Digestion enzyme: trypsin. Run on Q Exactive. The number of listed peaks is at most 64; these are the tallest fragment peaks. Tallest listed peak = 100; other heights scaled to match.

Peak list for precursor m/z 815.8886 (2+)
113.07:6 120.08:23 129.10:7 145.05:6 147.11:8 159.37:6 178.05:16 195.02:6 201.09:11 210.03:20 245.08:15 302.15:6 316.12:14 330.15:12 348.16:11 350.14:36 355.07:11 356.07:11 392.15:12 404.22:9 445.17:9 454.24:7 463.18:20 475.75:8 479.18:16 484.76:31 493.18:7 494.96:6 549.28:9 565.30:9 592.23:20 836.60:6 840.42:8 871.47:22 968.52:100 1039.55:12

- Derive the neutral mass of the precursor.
  M = (m/z − 1.00728) × 2 = 1629.763 Da.

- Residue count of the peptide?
  Number of residues: 16.

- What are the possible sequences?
  (+42.01)-ASFDEAPPGNAKAGEK
ID confidence: 99%

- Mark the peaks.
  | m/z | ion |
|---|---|
| 147.11 | y1 +K |
| 404.22 | y4 +AGE |
| 871.47 | y9 |
| 968.52 | y10 +P |
| 484.76 | y10^2 |
| 1039.55 | y11 +A |
| 201.09 | b2 +(+42.01)-AS |
| 348.16 | b3 +F |
| 463.18 | b4 +D |
| 592.23 | b5 +E |
| 129.10 | y1-H2O |
| 475.75 | y10-H2O^2 |
| 330.15 | b3-H2O |
| 445.17 | b4-H2O |
| 245.08 | internal DE |
| 316.12 | internal DEA |
| 350.14 | internal SFD |
| 392.15 | internal FDE |
| 479.18 | internal SFDE |
| 120.08 | immonium F |